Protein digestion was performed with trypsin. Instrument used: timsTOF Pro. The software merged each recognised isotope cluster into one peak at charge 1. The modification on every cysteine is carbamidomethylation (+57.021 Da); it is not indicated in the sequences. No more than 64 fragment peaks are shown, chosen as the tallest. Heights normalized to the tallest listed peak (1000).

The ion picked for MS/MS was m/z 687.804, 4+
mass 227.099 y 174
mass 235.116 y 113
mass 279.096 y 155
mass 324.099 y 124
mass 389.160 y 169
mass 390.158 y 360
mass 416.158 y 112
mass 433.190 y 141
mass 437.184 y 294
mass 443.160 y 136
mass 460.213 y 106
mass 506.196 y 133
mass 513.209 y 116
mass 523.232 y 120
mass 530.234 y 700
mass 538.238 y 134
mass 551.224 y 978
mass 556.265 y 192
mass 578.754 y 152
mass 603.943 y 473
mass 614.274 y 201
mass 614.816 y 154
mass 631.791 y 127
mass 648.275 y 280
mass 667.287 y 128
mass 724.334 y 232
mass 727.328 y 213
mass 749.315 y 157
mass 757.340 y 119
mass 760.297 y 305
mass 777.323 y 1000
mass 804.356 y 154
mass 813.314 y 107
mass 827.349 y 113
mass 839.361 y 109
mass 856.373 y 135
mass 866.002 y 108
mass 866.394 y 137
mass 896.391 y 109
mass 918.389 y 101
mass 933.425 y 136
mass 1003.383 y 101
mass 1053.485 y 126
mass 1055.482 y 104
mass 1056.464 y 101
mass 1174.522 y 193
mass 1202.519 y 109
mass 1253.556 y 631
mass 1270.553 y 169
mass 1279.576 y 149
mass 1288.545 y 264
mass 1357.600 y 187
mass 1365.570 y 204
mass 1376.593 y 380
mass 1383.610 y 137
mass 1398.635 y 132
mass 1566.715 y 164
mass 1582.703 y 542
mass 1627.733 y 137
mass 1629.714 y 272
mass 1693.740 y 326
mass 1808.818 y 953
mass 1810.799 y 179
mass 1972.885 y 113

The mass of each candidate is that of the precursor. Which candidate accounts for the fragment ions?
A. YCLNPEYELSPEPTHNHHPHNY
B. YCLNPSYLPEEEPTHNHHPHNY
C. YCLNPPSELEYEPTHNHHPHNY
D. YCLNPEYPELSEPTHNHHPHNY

D
The number of matched b and y ions is 15 for A, 13 for B, 13 for C and 17 for D.

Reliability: 99%
Peak assignments: {"y3": 433.190, "y4": 530.234, "y5": 667.287, "y6": 804.356, "y7": 918.389, "y9(2+)": 578.754, "y10": 1253.556, "y13": 1582.703, "y14(2+)": 856.373, "y15": 1808.818, "b2": 324.099, "b3": 437.184, "b4": 551.224, "b5": 648.275, "b6": 777.323, "b10": 1279.576, "b14": 1693.740, "y2-NH3": 279.096, "y3-NH3": 416.158, "y4-NH3": 513.209, "y11-NH3": 1365.570, "y15-NH3(2+)": 896.391, "b6-NH3": 760.297, "a4": 523.232, "int(HP)": 235.116}